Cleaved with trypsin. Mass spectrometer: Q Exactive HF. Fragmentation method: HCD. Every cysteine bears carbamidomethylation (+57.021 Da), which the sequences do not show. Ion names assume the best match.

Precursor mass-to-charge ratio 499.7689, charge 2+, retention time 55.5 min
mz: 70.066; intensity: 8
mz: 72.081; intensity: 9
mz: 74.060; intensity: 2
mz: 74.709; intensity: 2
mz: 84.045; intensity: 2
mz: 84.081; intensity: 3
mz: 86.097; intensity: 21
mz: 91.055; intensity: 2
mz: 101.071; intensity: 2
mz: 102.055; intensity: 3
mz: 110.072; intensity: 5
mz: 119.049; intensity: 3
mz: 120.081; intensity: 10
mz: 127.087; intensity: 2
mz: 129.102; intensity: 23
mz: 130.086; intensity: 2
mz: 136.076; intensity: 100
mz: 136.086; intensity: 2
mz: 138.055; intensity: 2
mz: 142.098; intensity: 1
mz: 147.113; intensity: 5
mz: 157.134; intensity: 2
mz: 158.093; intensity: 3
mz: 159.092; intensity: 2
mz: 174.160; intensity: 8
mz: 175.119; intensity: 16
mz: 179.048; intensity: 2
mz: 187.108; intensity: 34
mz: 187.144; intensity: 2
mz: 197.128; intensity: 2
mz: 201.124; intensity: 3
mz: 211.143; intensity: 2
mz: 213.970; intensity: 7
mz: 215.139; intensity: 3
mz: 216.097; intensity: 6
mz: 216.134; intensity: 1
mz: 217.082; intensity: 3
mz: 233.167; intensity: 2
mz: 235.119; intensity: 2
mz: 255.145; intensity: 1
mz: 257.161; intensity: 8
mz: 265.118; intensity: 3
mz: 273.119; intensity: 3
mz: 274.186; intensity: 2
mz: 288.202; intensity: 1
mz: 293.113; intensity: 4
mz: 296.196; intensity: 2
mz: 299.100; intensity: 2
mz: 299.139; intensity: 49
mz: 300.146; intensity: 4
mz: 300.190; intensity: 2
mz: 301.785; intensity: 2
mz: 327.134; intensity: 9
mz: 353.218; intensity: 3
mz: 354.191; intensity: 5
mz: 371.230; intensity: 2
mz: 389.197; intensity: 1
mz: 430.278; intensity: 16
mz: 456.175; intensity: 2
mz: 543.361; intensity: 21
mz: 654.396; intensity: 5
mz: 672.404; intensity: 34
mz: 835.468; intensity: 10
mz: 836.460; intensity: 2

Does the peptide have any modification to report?
The answer is no.

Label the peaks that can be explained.
72.081 = immonium V | 84.045 = immonium E-H2O | 86.097 = immonium L/I | 102.055 = immonium E | 136.076 = immonium Y | 158.093 = y1-NH3 | 175.119 = y1 | 257.161 = y2-NH3 | 265.118 = int(YE-CO) | 274.186 = y2 | 293.113 = int(YE) | 299.139 = a2 | 327.134 = b2 | 430.278 = y4 | 456.175 = b3 | 543.361 = y5 | 654.396 = y6-H2O | 672.404 = y6 | 835.468 = y7

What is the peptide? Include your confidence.
YYELGVVR
Conf.: 0.99

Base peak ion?
The ion at m/z 136.076 is immonium Y, corresponding to the immonium ion of tyrosine.